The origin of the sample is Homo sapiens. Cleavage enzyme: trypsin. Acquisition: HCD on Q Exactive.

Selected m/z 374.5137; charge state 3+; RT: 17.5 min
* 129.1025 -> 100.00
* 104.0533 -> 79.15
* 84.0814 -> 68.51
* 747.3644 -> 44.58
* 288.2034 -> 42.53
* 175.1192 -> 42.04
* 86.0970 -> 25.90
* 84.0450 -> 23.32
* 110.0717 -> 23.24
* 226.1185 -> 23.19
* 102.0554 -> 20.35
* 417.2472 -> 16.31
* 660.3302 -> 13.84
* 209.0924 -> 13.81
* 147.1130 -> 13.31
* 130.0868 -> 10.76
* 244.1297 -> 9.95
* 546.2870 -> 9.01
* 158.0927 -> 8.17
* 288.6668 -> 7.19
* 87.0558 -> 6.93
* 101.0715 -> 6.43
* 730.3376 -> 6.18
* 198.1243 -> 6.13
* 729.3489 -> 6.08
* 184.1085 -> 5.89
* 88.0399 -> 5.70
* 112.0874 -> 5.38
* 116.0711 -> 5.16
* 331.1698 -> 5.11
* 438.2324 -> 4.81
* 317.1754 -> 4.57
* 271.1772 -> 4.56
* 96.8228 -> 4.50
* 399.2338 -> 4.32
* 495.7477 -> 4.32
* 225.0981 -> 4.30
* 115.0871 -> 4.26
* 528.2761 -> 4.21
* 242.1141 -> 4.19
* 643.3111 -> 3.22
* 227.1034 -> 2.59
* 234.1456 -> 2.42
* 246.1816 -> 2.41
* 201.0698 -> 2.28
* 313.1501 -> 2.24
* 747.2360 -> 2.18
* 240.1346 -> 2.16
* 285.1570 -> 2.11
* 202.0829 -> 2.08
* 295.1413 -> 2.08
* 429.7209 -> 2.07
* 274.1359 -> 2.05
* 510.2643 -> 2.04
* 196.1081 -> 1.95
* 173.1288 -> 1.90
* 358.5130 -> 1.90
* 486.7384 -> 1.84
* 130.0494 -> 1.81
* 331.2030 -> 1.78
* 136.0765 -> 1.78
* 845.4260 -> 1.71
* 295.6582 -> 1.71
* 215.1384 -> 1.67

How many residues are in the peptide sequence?
Its length is 9 residues.

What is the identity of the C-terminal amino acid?
Arginine [R].

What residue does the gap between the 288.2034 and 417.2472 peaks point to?
The interval measures 129.0438 and matches glutamate (E), residue mass 129.0426.

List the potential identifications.
MDKSNEELR
ID confidence: 0.99

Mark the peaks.
175.12 → y1
288.20 → y2
417.25 → y3
546.29 → y4
660.33 → y5
747.36 → y6
438.23 → y7^2
495.75 → y8^2
158.09 → y1-17
271.18 → y2-17
399.23 → y3-18
528.28 → y4-18
643.31 → y5-17
729.35 → y6-18
730.34 → y6-17
429.72 → y7-17^2
486.74 → y8-18^2
202.08 → int SN
244.13 → int DK
84.05 → immonium E-18
84.08 → immonium K-17
86.10 → immonium L/I
87.06 → immonium N
88.04 → immonium D
102.06 → immonium E
104.05 → immonium M
112.09 → immonium R-17

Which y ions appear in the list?
y1, y2, y3, y4, y5, y6, y7 and y8.

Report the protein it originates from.
Laminin subunit beta-1 (LAMB1, P07942), residues 1493 to 1501.

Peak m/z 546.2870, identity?
mz=546.2870; ion=y4; description=the last 4 residues (EELR), charge 1+